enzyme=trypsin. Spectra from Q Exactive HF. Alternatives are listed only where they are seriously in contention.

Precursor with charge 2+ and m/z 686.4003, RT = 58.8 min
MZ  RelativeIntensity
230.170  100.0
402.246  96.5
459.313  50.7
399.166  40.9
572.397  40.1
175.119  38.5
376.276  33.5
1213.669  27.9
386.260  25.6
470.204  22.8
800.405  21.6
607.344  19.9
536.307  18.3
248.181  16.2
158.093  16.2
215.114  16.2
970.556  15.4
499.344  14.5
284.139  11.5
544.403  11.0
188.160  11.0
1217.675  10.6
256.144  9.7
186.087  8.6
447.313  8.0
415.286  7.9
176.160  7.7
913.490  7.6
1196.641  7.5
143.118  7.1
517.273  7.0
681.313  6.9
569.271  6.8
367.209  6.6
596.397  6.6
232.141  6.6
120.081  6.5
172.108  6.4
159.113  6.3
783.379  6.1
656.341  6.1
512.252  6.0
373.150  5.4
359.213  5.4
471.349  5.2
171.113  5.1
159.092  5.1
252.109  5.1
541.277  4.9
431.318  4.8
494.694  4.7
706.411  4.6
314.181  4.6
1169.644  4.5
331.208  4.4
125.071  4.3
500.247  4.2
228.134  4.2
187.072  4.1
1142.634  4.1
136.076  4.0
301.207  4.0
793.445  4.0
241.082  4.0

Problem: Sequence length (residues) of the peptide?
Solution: The peptide has 10 residues.

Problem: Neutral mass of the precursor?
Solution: (m/z − 1.00728) × 2 = 1370.786 Da.

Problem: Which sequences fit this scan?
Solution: TK(tmt)LPWDAVGR [high, 99%]

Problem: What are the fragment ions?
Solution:
- 230.170: intact tag
- 402.246: y4+
- 459.313: b2+
- 399.166: internal PWD
- 572.397: b3+
- 175.119: y1+
- 470.204: internal PWDA
- 800.405: y7+
- 158.093: y1-NH3+
- 215.114: y2-NH3+
- 970.556: b6+
- 544.403: a3+
- 913.490: y8+
- 517.273: y5+
- 569.271: internal PWDAV
- 232.141: y2+
- 783.379: y7-NH3+
- 512.252: internal LPWD
- 373.150: internal WDA
- 159.092: immonium W
- 431.318: a2+
- 314.181: y3-NH3+
- 331.208: y3+
- 500.247: y5-NH3+
- 228.134: internal AVG

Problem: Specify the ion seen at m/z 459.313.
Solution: Peak m/z 459.313 -> b2+: the first 2 residues (TK), charge 1+.

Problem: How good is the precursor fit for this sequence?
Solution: Expected m/z 686.4009; deviation -0.9 ppm.

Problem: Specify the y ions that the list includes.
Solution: y1, y2, y3, y4, y5, y7 and y8.

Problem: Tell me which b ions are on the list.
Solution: b2, b3 and b6.